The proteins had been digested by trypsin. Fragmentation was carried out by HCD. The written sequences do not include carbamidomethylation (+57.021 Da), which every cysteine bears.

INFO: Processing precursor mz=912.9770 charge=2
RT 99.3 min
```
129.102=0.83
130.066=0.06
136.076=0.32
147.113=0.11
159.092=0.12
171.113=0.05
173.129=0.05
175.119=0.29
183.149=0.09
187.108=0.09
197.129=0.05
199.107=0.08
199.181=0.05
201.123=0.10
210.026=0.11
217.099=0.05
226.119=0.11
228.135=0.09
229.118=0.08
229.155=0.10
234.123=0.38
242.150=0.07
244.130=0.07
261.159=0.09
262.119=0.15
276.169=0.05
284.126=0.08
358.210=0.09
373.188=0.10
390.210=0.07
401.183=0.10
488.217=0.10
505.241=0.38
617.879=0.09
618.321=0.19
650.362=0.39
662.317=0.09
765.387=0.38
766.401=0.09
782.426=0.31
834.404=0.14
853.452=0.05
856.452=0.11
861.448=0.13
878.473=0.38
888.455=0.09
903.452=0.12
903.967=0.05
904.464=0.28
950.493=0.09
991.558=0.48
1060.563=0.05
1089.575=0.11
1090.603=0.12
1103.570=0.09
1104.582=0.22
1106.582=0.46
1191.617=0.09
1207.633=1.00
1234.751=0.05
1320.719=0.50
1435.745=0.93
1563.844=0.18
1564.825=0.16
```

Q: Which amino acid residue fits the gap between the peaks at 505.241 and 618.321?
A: They sit 113.080 apart, and that matches leucine or isoleucine (L/I) (residue mass 113.084).

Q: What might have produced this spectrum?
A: NFKDITDLIN(+0.98)NTFIR
Confidence in the match: 98%
Could also be: none

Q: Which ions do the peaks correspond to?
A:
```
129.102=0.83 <n/a>
130.066=0.06 <n/a>
136.076=0.32 <n/a>
147.113=0.11 <n/a>
159.092=0.12 <n/a>
171.113=0.05 <n/a>
173.129=0.05 <n/a>
175.119=0.29 <y1>
183.149=0.09 <n/a>
187.108=0.09 <n/a>
197.129=0.05 <n/a>
199.107=0.08 <n/a>
199.181=0.05 <n/a>
201.123=0.10 <internal DI-28>
210.026=0.11 <n/a>
217.099=0.05 <n/a>
226.119=0.11 <n/a>
228.135=0.09 <n/a>
229.118=0.08 <internal DI>
229.155=0.10 <n/a>
234.123=0.38 <a2>
242.150=0.07 <n/a>
244.130=0.07 <internal KD>
261.159=0.09 <internal FI>
262.119=0.15 <b2>
276.169=0.05 <internal FK>
284.126=0.08 <n/a>
358.210=0.09 <n/a>
373.188=0.10 <b3-17>
390.210=0.07 <b3>
401.183=0.10 <n/a>
488.217=0.10 <b4-17>
505.241=0.38 <b4>
617.879=0.09 <n/a>
618.321=0.19 <b5>
650.362=0.39 <y5>
662.317=0.09 <n/a>
765.387=0.38 <y6>
766.401=0.09 <n/a>
782.426=0.31 <y13^2>
834.404=0.14 <b7>
853.452=0.05 <n/a>
856.452=0.11 <n/a>
861.448=0.13 <y7-17>
878.473=0.38 <y7>
888.455=0.09 <n/a>
903.452=0.12 <n/a>
903.967=0.05 <precursor-18^2>
904.464=0.28 <precursor-17^2>
950.493=0.09 <n/a>
991.558=0.48 <y8>
1060.563=0.05 <b9>
1089.575=0.11 <n/a>
1090.603=0.12 <n/a>
1103.570=0.09 <n/a>
1104.582=0.22 <n/a>
1106.582=0.46 <y9>
1191.617=0.09 <n/a>
1207.633=1.00 <y10>
1234.751=0.05 <n/a>
1320.719=0.50 <y11>
1435.745=0.93 <y12>
1563.844=0.18 <y13>
1564.825=0.16 <n/a>
```

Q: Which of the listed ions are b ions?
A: b2, b3, b4, b5, b7 and b9.

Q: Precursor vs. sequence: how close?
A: Calculated m/z 912.9782 implies an error of -1.3 ppm.

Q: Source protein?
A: Sortilin (SORT1, Q99523), residues 153 to 167.